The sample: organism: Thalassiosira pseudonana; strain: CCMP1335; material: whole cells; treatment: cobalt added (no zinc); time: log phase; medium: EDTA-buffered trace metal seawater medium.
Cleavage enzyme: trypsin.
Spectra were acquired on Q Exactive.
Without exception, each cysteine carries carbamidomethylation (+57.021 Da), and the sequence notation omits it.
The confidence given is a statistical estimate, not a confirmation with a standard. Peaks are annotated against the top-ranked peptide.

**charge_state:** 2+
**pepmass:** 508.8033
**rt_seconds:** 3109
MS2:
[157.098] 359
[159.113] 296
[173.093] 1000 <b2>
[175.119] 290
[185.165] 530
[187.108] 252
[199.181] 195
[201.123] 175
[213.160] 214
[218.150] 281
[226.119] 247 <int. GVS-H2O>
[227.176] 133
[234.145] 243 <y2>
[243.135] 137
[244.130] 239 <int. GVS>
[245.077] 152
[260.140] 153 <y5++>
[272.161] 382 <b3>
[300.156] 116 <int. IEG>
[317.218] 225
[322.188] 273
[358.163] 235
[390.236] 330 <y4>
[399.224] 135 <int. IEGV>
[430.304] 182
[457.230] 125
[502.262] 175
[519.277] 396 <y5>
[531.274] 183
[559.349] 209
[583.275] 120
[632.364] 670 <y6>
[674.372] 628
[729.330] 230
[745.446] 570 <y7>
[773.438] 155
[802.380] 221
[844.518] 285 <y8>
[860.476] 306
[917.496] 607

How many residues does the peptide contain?
10 residues.

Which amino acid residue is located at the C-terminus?
Lysine, i.e. K.

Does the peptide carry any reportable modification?
No modification to report.

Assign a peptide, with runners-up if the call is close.
TAVIIEGVSK (confidence 99%)

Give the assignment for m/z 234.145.
The signal at m/z 234.145 is annotated y2: the last 2 residues (SK), charge 1+.